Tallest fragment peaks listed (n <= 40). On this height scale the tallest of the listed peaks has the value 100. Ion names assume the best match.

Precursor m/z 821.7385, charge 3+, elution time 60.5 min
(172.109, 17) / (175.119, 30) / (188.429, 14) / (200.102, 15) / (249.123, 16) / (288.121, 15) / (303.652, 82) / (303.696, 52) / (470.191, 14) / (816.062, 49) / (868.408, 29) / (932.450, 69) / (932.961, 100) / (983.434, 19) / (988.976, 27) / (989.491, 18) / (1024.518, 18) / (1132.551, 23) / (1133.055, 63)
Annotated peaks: 175.119: y1 | 868.408: y14++ | 932.450: y15++ | 1024.518: y17++ | 1132.551: y19++ | 200.102: b2 | 470.191: b5-NH3 | 172.109: a2 | 816.062: precursor-NH3+++
Peptide: QASEAIKEEAERAGQYYINHR 90%
PTMs: none
Error: -0.1 ppm
Explained intensity: 40%
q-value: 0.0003
Species: Streptococcus mutans

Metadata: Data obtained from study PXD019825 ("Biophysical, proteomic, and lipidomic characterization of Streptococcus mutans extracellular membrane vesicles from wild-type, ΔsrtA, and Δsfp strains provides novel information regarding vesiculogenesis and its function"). organism=Streptococcus mutans serotype C. The proteins were cleaved with trypsin. Acquired on Q Exactive HF.